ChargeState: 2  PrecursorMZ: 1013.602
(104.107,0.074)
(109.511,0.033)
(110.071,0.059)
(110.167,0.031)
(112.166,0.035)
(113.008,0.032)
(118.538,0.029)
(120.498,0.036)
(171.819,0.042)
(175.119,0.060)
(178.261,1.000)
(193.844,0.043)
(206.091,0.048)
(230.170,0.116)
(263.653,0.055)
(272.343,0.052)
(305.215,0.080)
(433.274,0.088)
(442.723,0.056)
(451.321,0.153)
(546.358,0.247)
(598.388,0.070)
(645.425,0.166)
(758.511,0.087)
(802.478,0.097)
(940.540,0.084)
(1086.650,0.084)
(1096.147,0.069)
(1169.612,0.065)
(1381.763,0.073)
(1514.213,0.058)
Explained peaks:
y_1 451.321
y_2 598.388
y_6 940.540
y_8 1169.612
y_10 1381.763
b_2 433.274
b_3 546.358
b_4 645.425
b_5 758.511
b_8 1086.650
intact tag 305.215
Assignment: [TMTpro]-GALVIVNDLGGDFK[TMTpro]
Certainty: almost certain, 99%
Mods: a TMTpro tag on the N-terminus and a TMTpro tag on K14; Explained intensity: 37%; Bonds covered: 8 of 13; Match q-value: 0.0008; Measured neutral mass: 2025.189 Da

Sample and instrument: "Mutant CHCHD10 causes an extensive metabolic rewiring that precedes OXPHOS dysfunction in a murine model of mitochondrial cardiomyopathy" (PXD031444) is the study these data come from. Source species: Mus musculus. Recorded for this sample: material: heart. Peptides were produced with trypsin as the protease. Acquired on Orbitrap Fusion Lumos with HCD.